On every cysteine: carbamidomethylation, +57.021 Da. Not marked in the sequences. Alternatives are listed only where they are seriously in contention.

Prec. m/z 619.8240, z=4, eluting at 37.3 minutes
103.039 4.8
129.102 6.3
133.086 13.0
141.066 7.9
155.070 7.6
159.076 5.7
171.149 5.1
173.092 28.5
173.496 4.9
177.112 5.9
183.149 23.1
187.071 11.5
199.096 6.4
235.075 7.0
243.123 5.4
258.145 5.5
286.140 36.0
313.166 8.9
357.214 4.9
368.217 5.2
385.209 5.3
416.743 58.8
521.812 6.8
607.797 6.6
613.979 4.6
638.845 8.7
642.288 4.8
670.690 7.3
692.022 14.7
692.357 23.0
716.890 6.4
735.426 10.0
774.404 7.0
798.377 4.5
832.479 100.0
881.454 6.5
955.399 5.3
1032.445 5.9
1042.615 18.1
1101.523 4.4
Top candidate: ADVVW(+15.99)KDVDGVSM(+15.99)PIPPKTHPR, leaning, 75%
Precursor neutral mass: 2475.267 Da
Assigned peaks: 159.08: a2, 187.07: b2, 235.08: int. SM(+15.99), 258.15: a3, 286.14: b3, 357.21: a4, 368.22: y6^2+, 385.21: b4, 416.74: y7^2+, 521.81: y9^2+, 638.85: y11^2+, 716.89: y13^2+, 735.43: y6, 774.40: y14^2+, 832.48: y7, 881.45: y16^2+, 1042.62: y9, 1101.52: b10

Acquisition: Proteins were digested with trypsin. MS2 spectra: HCD, acquired on Orbitrap Fusion.